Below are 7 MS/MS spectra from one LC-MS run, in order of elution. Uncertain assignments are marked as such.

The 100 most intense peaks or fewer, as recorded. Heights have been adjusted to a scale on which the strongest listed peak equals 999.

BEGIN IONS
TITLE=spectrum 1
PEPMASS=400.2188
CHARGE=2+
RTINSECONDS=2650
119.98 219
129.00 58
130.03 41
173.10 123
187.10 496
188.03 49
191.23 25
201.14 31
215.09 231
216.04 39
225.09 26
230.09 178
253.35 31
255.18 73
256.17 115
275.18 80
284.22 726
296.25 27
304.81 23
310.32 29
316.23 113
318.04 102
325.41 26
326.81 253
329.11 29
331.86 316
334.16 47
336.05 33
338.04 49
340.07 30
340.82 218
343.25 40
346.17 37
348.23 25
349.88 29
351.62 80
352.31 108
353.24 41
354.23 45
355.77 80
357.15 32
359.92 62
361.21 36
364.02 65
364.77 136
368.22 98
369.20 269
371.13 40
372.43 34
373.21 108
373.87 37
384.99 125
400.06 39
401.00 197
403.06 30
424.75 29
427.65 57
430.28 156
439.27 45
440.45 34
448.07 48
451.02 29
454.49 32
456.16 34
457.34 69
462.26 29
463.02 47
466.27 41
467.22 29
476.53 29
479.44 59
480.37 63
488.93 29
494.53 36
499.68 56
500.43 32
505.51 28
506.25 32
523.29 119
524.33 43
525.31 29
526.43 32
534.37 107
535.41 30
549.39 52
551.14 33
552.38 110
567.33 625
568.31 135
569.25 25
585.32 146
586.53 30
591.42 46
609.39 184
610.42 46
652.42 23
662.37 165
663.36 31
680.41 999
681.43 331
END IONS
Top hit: TIHSLGAT [99%]
Specificity: one end was not made by the enzyme | Residues whose order the peaks leave open: T1-I2
Interpreted peaks: 119.98 (y1) | 361.21 (y4) | 585.32 (y6) | 215.09 (b2) | 352.31 (b3) | 439.27 (b4) | 552.38 (b5) | 609.39 (b6) | 680.41 (b7) | 173.10 (y2-H2O) | 343.25 (y4-H2O) | 430.28 (y5-H2O) | 284.22 (y6-H2O++) | 534.37 (b5-H2O) | 662.37 (b7-H2O) | 187.10 (a2) | 340.82 (b7++ or y7-H2O++) | 535.41 (b5-H2O 13C) | 610.42 (b6 13C) | 663.36 (b7-H2O 13C) | 681.43 (b7 13C)

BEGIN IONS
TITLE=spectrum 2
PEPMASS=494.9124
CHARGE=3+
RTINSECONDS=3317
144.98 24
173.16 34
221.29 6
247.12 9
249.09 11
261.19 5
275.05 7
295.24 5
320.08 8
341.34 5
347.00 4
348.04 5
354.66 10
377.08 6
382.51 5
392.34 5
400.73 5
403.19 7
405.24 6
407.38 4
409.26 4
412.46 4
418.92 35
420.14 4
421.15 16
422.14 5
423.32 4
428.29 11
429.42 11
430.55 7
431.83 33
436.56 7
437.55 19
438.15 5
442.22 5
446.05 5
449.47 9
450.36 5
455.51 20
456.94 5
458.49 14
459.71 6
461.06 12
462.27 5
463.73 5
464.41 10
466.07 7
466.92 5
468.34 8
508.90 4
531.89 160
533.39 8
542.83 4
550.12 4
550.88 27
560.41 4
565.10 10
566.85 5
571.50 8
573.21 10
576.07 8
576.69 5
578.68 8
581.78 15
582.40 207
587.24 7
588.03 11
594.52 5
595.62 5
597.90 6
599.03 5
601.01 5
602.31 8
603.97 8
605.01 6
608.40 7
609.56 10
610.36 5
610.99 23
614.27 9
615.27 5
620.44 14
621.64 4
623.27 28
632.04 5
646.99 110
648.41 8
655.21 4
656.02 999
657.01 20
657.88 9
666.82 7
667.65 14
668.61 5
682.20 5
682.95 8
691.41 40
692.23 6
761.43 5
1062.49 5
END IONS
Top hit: TAFTPEERQKFE [99%]
Specificity: one end was not made by the enzyme | Residues whose order the peaks leave open: P5-E6, E7-E12
Interpreted peaks: 418.92 (y6++) | 531.89 (y8++) | 582.40 (y9++) | 656.02 (y10++) | 691.41 (y11++) | 173.16 (b2) | 144.98 (a2) | 646.99 (b6 or y10-H2O++)

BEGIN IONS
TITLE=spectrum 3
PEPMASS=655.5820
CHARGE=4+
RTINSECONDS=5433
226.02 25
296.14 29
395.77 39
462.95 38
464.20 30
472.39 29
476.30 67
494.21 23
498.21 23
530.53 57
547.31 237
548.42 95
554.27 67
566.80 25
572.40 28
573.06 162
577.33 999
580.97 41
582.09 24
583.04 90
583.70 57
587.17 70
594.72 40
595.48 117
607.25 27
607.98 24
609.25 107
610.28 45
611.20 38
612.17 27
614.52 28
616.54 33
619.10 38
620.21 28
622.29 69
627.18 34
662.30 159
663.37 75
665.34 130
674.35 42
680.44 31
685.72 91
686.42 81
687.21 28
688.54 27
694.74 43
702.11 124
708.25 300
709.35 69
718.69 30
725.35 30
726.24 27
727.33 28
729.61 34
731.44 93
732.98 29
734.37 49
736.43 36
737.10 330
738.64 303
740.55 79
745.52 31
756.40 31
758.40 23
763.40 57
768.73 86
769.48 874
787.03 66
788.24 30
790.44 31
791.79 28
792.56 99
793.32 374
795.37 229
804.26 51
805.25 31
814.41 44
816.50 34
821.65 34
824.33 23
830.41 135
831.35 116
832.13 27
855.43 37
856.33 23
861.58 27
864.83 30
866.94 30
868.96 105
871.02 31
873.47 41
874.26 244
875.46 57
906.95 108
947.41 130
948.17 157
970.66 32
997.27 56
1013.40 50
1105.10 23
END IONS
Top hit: QDAPSQVFSAISKQLNDKN[Deamidated]ATARE [98%]
Residues whose order the peaks leave open: Q1-A3, S5-Q6, S12-D17, T21-E24
Interpreted peaks: 476.30 (y4) | 547.31 (y5) | 662.30 (y6) | 790.44 (y7) | 738.64 (y13++) | 795.37 (y14++) | 830.41 (y15++) | 874.26 (y16++) | 583.04 (y16+++) | 947.41 (y17++) | 665.34 (y18+++) | 737.10 (y20+++) | 769.48 (y21+++) | 627.18 (b6) | 873.47 (b8) | 573.06 (b11++) | 609.25 (b6-H2O) | 548.42 (y5 13C) | 663.37 (y6 13C)

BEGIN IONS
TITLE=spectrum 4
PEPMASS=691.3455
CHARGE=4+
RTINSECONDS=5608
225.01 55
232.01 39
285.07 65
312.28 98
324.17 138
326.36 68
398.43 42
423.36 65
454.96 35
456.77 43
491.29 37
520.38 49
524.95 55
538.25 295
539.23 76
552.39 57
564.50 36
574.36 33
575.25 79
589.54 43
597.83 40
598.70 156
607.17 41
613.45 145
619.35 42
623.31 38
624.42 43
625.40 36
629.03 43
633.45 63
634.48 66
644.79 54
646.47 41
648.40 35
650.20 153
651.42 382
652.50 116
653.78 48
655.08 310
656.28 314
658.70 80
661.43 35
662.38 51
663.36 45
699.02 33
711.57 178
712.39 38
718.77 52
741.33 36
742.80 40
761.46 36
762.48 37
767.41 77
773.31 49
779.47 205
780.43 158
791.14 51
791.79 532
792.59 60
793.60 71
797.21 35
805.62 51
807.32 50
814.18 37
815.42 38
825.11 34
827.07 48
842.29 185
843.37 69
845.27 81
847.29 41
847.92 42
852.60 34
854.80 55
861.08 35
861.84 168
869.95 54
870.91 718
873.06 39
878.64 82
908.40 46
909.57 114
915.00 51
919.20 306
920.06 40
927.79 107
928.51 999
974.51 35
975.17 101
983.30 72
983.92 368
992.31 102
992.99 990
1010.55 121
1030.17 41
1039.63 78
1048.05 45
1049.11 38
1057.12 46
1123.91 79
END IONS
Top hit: SHVVDLQEDGTC[Carbamidomethyl]LLYIDRHLIHE [99%]
Specificity: one end was not made by the enzyme | Residues whose order the peaks leave open: S1-H2, Y15-R18, H19-I21, H22-E23
Interpreted peaks: 285.07 (y2) | 648.40 (y5) | 598.70 (y9++) | 655.08 (y10++) | 711.57 (y11++) | 791.79 (y12++) | 842.29 (y13++) | 870.91 (y14++) | 927.79 (y15++) | 992.31 (y16++) | 225.01 (b2) | 324.17 (b3) | 423.36 (b4) | 538.25 (b5) | 651.42 (b6) | 779.47 (b7) | 908.40 (b8) | 919.20 (y7 or y15-H2O++) | 539.23 (b5 13C) | 652.50 (b6 13C)

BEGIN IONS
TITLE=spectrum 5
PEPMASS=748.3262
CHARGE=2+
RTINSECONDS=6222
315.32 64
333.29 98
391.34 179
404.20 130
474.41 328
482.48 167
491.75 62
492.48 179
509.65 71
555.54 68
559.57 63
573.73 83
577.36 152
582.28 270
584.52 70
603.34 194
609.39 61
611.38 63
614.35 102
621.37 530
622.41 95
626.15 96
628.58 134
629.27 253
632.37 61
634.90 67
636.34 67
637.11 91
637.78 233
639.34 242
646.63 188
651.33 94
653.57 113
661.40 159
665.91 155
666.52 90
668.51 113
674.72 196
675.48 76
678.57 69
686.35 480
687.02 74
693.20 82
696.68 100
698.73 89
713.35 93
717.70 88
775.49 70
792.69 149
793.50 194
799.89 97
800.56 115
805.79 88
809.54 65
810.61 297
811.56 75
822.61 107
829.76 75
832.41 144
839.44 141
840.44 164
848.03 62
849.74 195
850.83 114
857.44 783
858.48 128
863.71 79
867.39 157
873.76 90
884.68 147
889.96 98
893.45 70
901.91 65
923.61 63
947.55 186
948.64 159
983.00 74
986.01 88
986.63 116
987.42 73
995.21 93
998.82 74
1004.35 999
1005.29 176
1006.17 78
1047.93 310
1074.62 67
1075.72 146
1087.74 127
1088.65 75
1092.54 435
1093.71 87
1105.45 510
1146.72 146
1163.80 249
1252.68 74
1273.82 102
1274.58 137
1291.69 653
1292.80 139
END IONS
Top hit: N[Deamidated]GAFTFGNGPQAQGE [95%]
Residues whose order the peaks leave open: N1-A3, P10-Q11, G14-E15
Interpreted peaks: 333.29 (y3) | 404.20 (y4) | 629.27 (y6) | 686.35 (y7) | 800.56 (y8) | 857.44 (y9) | 1004.35 (y10) | 1105.45 (y11) | 1252.68 (y12) | 391.34 (b4) | 639.34 (b6) | 867.39 (b9) | 1092.54 (b11) | 1291.69 (b13) | 315.32 (y3-H2O) | 840.44 (y9-NH3) | 474.41 (b5-H2O) | 621.37 (b6-H2O) | 1074.62 (b11-H2O) | 1274.58 (b13-NH3) | 839.44 (y9-H2O or a9) | 858.48 (y9 13C) | 1005.29 (y10 13C) | 1093.71 (b11 13C) | 1292.80 (b13 13C)

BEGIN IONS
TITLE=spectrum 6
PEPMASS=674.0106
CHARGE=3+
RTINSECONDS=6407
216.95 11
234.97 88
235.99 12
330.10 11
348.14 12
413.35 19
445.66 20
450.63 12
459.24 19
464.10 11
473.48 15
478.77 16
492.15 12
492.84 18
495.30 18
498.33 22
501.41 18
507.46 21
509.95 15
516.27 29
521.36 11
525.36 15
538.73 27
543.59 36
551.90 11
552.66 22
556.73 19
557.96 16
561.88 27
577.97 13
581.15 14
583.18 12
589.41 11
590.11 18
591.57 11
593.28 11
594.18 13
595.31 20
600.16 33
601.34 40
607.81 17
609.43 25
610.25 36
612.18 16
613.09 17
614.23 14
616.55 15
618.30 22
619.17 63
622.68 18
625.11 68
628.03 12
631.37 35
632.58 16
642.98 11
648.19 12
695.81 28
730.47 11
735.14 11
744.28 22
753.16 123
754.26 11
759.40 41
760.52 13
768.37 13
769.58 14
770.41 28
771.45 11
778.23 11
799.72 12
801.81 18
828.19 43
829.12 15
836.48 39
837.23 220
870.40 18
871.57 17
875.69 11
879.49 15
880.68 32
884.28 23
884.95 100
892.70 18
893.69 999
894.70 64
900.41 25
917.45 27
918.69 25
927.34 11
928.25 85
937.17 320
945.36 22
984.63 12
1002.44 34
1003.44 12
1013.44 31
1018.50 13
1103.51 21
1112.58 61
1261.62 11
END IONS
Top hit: WN[Deamidated]KLNLFTGWKDPALSE [75%] or WNKLN[Deamidated]LFTGWKDPALSE [20%]
The site of the modification is ambiguous.
Interpreted peaks (best match): 234.97 (y2) | 516.27 (y5) | 759.40 (y7) | 945.36 (y8) | 1002.44 (y9) | 1103.51 (y10) | 770.41 (b6) | 753.16 (b12++) | 837.23 (b14++) | 893.69 (b15++) | 937.17 (b16++) | 498.33 (y5-H2O) | 900.41 (b7-NH3) | 928.25 (b16-H2O++) | 884.95 (b15-NH3++ or b15-H2O++) | 760.52 (y7 13C) | 771.45 (b6 13C) | 1003.44 (y9 13C)

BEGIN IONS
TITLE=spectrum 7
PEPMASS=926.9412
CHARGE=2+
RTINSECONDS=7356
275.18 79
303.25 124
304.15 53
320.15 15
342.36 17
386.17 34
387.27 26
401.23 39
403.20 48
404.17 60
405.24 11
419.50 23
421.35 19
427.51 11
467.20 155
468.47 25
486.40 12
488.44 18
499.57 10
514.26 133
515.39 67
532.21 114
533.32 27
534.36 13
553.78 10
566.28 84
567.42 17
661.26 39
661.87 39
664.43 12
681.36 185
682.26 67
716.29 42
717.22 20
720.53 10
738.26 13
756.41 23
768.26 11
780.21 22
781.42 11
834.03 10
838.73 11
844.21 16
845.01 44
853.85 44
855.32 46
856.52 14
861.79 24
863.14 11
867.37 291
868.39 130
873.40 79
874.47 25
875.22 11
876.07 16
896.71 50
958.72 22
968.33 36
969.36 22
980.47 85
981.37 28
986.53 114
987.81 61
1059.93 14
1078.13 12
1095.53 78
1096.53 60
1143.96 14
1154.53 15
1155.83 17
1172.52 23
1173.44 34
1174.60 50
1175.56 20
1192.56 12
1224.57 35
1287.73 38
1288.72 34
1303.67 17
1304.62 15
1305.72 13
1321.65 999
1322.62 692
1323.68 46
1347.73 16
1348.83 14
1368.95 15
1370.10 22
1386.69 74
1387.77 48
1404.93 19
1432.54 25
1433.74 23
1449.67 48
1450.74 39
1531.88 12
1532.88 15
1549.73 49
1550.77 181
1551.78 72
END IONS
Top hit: [Delta:H(2)C(2)]-LYTQPEDIWDVYRE [65%]
Interpreted peaks: 304.15 (y2) | 467.20 (y3) | 566.28 (y4) | 681.36 (y5) | 867.37 (y6) | 980.47 (y7) | 1095.53 (y8) | 1224.57 (y9) | 1321.65 (y10) | 661.26 (y10++) | 1449.67 (y11) | 1550.77 (y12) | 303.25 (b2) | 404.17 (b3) | 532.21 (b4) | 873.40 (b7) | 986.53 (b8) | 1172.52 (b9) | 1287.73 (b10) | 1386.69 (b11) | 1549.73 (b12) | 386.17 (b3-H2O) | 514.26 (b4-H2O) | 855.32 (b7-H2O) | 275.18 (a2) | 405.24 (b3 13C) | 533.32 (b4 13C) | 567.42 (y4 13C) | 682.26 (y5 13C) | 856.52 (b7-H2O 13C) | 868.39 (y6 13C) | 874.47 (b7 13C) | 981.37 (y7 13C) | 1096.53 (y8 13C) | 1288.72 (b10 13C) | 1322.62 (y10 13C) | 1387.77 (b11 13C) | 1450.74 (y11 13C) | 1551.78 (y12 13C)

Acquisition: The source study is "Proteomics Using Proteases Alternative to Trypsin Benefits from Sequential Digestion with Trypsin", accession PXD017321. Species of origin: Schizosaccharomyces pombe OY26. The sample: strain: oy26; material: whole cell lysate; extract: in-gel digest with GluC. For digestion, Glu-C was used. For these measurements the instrument was LTQ Orbitrap Elite and fragmentation was done by CID. Low-resolution MS/MS; allow 0.5 m/z on fragment masses.